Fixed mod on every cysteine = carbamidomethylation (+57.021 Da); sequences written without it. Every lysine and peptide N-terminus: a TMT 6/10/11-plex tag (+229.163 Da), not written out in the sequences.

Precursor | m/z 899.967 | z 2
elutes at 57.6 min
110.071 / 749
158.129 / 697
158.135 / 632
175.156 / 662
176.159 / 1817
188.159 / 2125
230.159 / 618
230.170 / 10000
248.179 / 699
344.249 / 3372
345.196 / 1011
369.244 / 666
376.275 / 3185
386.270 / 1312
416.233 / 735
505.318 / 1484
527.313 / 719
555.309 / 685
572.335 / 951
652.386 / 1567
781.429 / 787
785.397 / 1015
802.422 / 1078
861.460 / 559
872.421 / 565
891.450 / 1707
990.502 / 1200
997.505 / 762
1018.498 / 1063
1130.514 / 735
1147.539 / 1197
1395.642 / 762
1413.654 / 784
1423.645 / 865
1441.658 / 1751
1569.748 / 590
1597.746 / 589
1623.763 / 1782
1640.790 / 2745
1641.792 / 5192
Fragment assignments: y(1) at 376.275 | y(2) at 505.318 | y(3) at 652.386 | y(4) at 781.429 | y(6) at 997.505 | y(10) at 1413.654 | b(1) at 386.270 | b(3) at 572.335 | b(5) at 802.422 | b(7) at 1018.498 | b(8) at 1147.539 | b(10) at 1423.645 | y(10)-H2O at 1395.642 | b(3)-NH3 at 555.309 | b(5)-NH3 at 785.397 | b(6)-NH3 at 872.421 | b(8)-NH3 at 1130.514 | a(7) at 990.502 | precursor-NH3++ at 891.450 | intact tag at 230.170
First choice: RGETESEEFEK, 99%
Mods: only the fixed ones | Share of listed intensity explained: 53% | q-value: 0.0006 | Organism: Homo sapiens | Stretches of unproven order: G2-E3, T4-E5, S6-E7

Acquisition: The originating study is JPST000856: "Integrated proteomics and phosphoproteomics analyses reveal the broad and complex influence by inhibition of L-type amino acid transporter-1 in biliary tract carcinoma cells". Species sampled: Homo sapiens. The sample: strain: KKU-100; material: biliary tract cancer cells; extract: whole proteome. Digested with trypsin. The measurements were made on Q Exactive.